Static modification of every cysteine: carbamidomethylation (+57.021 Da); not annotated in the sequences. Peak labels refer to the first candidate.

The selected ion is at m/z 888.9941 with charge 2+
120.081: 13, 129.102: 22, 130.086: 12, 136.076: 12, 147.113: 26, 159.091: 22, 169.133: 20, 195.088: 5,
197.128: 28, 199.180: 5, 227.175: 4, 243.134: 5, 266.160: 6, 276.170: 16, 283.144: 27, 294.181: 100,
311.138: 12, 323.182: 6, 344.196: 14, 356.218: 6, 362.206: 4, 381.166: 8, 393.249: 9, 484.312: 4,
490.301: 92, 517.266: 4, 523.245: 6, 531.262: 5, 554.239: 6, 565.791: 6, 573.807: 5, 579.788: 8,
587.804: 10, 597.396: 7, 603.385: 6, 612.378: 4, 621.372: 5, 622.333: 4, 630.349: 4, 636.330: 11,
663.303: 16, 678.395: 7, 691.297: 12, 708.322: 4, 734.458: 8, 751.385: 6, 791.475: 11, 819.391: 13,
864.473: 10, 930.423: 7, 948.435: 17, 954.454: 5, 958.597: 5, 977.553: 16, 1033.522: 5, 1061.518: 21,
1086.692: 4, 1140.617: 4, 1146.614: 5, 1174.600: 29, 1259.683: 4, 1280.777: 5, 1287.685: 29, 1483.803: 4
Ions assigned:
120.081 → imm(F)
129.102 → y1-H2O
130.086 → y1-NH3
136.076 → imm(Y)
147.113 → y1
159.091 → imm(W)
169.133 → int. PV-CO
195.088 → int. GH
197.128 → int. PV
199.180 → int. IL-CO
227.175 → int. IL
243.134 → int. EI
266.160 → int. HK
276.170 → y2-H2O
283.144 → a2
294.181 → y2
311.138 → b2
323.182 → int. GHK
344.196 → int. PVF
356.218 → int. EIL
381.166 → int. WGH
393.249 → y3
484.312 → int. KEIL
490.301 → y4
531.262 → b8++
554.239 → b4
587.804 → b9++
603.385 → y5
612.378 → y10++
663.303 → a5
691.297 → b5
819.391 → b6
930.423 → b7-H2O
948.435 → b7
958.597 → y8
1033.522 → a8
1061.518 → b8
1086.692 → y9
1146.614 → a9
1174.600 → b9
1259.683 → a10
1280.777 → y11
1287.685 → b10
1483.803 → b12
Match: FYWGHKEILIPVFK
Conf.: very strong
Lower-ranked matches: none close
Formula: C91H129N19O18; Theoretical neutral mass: 1775.9763 Da; Mass error: -1.5 ppm; Bond coverage: 12 of 13; From protein: ATP-citrate synthase (ACLY, P53396); Organism: Homo sapiens; Observed mass: 1775.974 Da; Order not shown by the fragments: F1-Y2

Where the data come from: The biological source of the sample is Homo sapiens. Experimental condition: clinical group: histologically normal; time: fetal; material: testis; extract: basic reversed-phase peptide fractionation; method: basic reversed-phase fractionation, LTQ Orbitrap Elite; fraction: 03. Protease used: trypsin. Fragmentation type: HCD.